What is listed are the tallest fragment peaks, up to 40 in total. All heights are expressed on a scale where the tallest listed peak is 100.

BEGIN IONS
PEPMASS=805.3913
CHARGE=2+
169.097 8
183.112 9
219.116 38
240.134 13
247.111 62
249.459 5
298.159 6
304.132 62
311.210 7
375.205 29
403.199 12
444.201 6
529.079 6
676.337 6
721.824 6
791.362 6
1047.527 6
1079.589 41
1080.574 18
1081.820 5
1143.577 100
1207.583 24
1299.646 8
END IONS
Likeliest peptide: MATVNTDATDKDISK - 60% / another sequence or form - 40%
Peak assignments: y11 1207.583, b3 304.132, b4 403.199, a4 375.205

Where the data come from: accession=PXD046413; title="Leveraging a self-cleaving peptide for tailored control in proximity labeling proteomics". This one is from Homo sapiens. Experimental condition: material: cells; extract: streptavidin pull-down of biotinylated proteins. Cleaved with trypsin. MS used: Q Exactive HF. Charge deconvolution was applied to those fragments whose charge was readable.